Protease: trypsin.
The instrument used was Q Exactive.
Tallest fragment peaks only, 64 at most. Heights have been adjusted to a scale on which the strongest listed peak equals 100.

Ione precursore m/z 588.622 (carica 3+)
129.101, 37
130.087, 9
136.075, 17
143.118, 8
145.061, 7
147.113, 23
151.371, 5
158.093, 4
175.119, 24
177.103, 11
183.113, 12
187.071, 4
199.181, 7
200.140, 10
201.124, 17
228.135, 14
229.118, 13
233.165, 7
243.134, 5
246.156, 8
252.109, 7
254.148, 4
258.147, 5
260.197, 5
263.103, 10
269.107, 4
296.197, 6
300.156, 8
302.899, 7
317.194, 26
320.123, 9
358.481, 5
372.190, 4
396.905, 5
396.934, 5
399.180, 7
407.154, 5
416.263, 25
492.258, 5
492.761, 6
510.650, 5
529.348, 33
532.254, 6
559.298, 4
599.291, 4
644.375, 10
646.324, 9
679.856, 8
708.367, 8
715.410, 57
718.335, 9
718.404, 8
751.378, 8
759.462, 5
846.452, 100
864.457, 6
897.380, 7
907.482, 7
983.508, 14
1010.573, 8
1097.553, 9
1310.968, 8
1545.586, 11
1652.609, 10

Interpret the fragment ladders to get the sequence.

A neutral mass of 1762.844 Da follows from the precursor at m/z 588.622 with charge 3+.

y ladder from the C-terminus, baseline water + proton = 19.018:
y1 175.119: +156.101 = R
y2 246.156: +71.037 = A
y3 317.194: +71.038 = A
y4 416.263: +99.069 = V
y5 529.348: +113.085 = L/I
y6 644.375: +115.027 = D
y7 715.410: +71.035 = A
y8 846.452: +131.042 = M
y9 983.508: +137.056 = H
y10 1097.553: +114.045 = N
Last y ion to MH+: 666.30 = residues not identified by this step

Beginning at a proton (1.007), read the b ions from the N-terminus:
b2 145.061: +144.054 = a gap that may be G + S (this step gives no order)
b4 407.154: +262.093 = a gap that may be D + F, or M + M (this step gives no order)

Given the precursor mass, the b ion at 407.154 and the y ion at 1097.553 break bonds that are 260.15 apart: a gap that may be F + L/I (this step gives no order)

These steps get as far as <gap 144.054><gap 262.093><gap 260.15>NHMADLVAAR, leaving the gaps open. I and L are not distinguished.

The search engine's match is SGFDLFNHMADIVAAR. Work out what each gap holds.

- SG: calculated 144.053, observed 144.054
- FD: calculated 262.095, observed 262.093
- LF: calculated 260.152, observed 260.15
The peptide's calculated mass is 1762.846 Da.

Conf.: 0.99
Fragment matches: 846.452 [y8]; 715.410 [y7]; 529.348 [y5]; 317.194 [y3]; 416.263 [y4]; 175.119 [y1]; 201.124 [int(DL-CO)]; 983.508 [y9]; 229.118 [int(DL)]; 644.375 [y6]; 263.103 [int(FD)]; 320.123 [int(GFD)]; 1097.553 [y10]; 246.156 [y2]; 300.156 [int(ADI)]; 252.109 [int(NH)]; 145.061 [b2]; 399.180 [int(FNH)]; 407.154 [b4]; 492.258 [y9++]; 269.107 [int(HM)]; 158.093 [y1-NH3]; 187.071 [int(AD)]